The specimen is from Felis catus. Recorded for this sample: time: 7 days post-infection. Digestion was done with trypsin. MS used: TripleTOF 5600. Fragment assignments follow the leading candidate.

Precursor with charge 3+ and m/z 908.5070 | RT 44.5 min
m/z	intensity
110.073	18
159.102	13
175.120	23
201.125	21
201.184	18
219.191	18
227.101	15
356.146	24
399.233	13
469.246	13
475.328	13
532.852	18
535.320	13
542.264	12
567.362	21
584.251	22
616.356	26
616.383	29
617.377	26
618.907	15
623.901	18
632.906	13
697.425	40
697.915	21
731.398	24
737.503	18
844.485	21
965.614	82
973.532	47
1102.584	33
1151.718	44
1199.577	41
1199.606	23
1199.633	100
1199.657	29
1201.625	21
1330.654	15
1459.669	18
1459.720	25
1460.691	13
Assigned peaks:
y1	175.120
y5	616.383
y6	731.398
y7	844.485
y8	973.532
y9	1102.584
y10	1199.633
y11	1330.654
y12	1459.720
b1	737.503
b3	965.614
b4++	532.852
b5	1151.718
b6++	632.906
b7++	697.425
y3-NH3	399.233
b5-H2O++	567.362
b6-H2O++	623.901
internal-SI	201.125
internal-PE	227.101
internal-PEE	356.146
internal-PEELD	584.251
Top candidate: [+304.2054]-K[+304.2054]LDVSIEMPEELDISQLR (99%)
Theoretical neutral mass: 2722.5036 Da
Precursor mass error: -1.6 ppm
Share of listed intensity explained: 66%
Bonds covered: 13 of 17
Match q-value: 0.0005
Neutral mass: 2722.499 Da